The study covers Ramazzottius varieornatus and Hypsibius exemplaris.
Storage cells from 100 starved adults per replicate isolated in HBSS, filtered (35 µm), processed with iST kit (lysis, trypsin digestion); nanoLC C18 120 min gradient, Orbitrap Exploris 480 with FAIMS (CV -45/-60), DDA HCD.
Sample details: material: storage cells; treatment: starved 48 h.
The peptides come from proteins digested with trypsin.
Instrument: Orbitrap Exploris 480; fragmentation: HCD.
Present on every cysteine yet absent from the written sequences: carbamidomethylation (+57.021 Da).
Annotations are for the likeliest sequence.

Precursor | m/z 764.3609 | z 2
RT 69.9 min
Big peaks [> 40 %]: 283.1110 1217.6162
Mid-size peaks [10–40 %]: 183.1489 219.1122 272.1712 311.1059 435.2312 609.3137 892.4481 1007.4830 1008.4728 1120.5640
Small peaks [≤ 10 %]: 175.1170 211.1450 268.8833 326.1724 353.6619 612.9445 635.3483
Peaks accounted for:
- 1217.6162: y10
- 283.1110: a2
- 609.3137: y10^2+
- 1007.4830: y8
- 892.4481: y7
- 183.1489: PL-CO internal
- 311.1059: b2
- 1120.5640: y9
- 272.1712: y2
- 435.2312: y3
- 635.3483: y5
- 211.1450: PL internal
- 175.1170: y1
- 326.1724: PLD internal
Match: M[+15.9949]YPLDQETVYPR
Probability correct: 0.99
Modified residues: oxidation on M1
Formula: C68H102N16O22S
Precursor error: -0.2 ppm
Share of listed intensity explained: 90%
Cleavages seen: 8 of 11
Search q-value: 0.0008
Protein: Uncharacterized protein (RvY_14811-1, A0A1D1VWA5)
Protein positions: 291-302
Observed mass: 1526.707 Da
Peptide ends: one end was not made by the enzyme
Residues the ladder does not order: M1-Y2, Q6-E7, T8-V9